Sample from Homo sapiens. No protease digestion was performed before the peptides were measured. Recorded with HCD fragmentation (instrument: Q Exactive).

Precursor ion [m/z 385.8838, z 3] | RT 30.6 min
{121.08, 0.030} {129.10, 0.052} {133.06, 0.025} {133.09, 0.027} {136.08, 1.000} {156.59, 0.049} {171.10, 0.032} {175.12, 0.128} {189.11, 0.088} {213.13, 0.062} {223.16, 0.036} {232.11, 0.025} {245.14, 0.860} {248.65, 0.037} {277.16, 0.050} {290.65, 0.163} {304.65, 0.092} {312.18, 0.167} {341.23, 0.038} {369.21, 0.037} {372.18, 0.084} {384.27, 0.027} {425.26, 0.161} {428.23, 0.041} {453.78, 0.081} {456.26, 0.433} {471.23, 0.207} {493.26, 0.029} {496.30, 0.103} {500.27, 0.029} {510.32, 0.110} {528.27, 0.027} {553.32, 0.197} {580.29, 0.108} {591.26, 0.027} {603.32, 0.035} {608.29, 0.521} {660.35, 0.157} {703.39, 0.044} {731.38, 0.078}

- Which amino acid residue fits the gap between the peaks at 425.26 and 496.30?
  The spacing comes out at 71.04. That corresponds to alanine (A), residue mass 71.04.

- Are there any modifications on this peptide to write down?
  No reportable modification.

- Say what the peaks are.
  175.12: y1, 312.18: y2, 156.59: y2++, 425.26: y3, 213.13: y3++, 496.30: y4, 248.65: y4++, 553.32: y5, 277.16: y5++, 500.27: y9++, 341.23: b3, 456.26: b4, 603.32: b5, 660.35: b6, 731.38: b7, 703.39: a7

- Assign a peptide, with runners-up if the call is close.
  RLADFGALHR
Estimated confidence: high

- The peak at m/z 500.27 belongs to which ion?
  m/z 500.27 is assigned as y9++, that is, the last 9 residues (LADFGALHR), charge 2+.

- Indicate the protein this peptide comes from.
  Threonine--tRNA ligase, mitochondrial (TARS2, Q9BW92), residues 429 to 438.

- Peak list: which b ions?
  b3, b4, b5, b6 and b7.